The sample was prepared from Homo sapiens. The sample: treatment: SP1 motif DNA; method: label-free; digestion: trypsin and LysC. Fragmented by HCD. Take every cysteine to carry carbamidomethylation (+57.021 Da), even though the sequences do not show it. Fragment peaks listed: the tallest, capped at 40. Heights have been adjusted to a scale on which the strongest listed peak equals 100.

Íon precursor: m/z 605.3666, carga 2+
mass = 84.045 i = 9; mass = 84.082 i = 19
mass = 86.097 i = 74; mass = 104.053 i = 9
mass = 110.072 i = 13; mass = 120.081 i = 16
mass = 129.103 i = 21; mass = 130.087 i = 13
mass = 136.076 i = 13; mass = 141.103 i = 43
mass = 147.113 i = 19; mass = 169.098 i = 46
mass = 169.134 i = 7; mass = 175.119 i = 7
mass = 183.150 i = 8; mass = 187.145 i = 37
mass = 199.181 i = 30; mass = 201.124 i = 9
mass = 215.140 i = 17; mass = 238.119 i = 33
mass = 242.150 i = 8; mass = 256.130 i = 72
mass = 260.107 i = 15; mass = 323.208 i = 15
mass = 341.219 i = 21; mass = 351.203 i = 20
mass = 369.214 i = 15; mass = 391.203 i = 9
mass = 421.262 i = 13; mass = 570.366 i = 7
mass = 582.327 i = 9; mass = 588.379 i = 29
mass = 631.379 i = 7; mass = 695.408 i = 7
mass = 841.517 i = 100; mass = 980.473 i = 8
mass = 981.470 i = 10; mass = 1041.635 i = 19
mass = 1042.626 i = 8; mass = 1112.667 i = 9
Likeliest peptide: PASLPLTQAALK
ID confidence: confident, 99%
Alternatives: none in contention
Modifications: none
Monoisotopic mass: 1208.7129 Da
Error: +4.8 ppm
Intensity explained: 74%
Cleavages seen: 6 of 11
Source protein: Treacle protein (TCOF1, Q13428)
Stretches of unproven order: P5-L6, T7-L11
Assignments: 841.517 -> y8, 86.097 -> immonium L/I, 256.130 -> b3, 169.098 -> b2, 141.103 -> a2, 187.145 -> internal LT-CO, 238.119 -> b3-H2O, 341.219 -> a4, 129.103 -> y1-H2O, 351.203 -> b4-H2O, 84.082 -> immonium K-NH3, 147.113 -> y1, 1041.635 -> y10, 215.140 -> internal LT, 369.214 -> b4, 421.262 -> y8^2, 130.087 -> y1-NH3, 84.045 -> immonium Q-NH3, 582.327 -> internal PLTQAA, 1112.667 -> y11, 201.124 -> internal SL, 631.379 -> y6